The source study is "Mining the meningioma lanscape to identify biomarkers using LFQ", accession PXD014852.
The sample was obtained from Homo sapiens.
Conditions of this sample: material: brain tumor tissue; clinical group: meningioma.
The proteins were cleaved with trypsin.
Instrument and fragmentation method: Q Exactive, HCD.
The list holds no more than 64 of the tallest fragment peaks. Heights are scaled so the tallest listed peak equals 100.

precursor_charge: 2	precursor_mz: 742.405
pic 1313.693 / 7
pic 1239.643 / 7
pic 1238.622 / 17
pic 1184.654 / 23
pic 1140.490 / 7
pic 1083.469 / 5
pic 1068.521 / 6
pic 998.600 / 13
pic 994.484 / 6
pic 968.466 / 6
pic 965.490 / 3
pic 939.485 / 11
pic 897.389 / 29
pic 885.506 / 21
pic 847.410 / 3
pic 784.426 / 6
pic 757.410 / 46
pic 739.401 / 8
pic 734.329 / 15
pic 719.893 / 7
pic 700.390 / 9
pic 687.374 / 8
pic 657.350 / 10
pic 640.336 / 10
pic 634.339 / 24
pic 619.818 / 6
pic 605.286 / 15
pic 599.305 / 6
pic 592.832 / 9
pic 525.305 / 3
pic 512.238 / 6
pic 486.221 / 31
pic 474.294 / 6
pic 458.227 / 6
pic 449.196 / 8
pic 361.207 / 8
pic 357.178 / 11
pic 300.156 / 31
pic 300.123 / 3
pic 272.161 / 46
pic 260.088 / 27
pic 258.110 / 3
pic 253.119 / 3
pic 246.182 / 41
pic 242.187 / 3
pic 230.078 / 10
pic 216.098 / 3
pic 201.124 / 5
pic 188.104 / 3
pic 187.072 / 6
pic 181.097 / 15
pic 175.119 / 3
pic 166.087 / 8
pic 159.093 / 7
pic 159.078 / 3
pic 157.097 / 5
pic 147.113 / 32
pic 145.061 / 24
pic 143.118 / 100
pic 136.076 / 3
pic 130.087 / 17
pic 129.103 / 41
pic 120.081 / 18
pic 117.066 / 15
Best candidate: (+57.02)-LEGELKGPELDVK, fairly confident, 85%
Mods: carbamidomethylation on the N-terminus
Share of listed intensity explained: 61%
Bonds covered: 11 of 12
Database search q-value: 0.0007
Species: Homo sapiens
Measured neutral mass: 1482.795 Da
Residues the ladder does not order: P8-E9
Interpreted peaks:
a(1)	143.118
a(2)	272.161
y(7)	757.410
y(2)	246.182
y(1)-18	129.103
y(1)	147.113
b(4)	486.221
b(2)	300.156
y(11)	1184.654
y(8)	885.506
y(1)-17	130.087
b(11)	1238.622
b(3)	357.178
y(12)^2	657.350
y(11)^2	592.832
y(6)	700.390
y(7)-18	739.401
y(3)	361.207
y(12)	1313.693
y(4)	474.294
a(4)	458.227
int(EG)	187.072
b(11)^2	619.818
b(5)	599.305
b(7)	784.426
int(EG-28)	159.078
int(LK)	242.187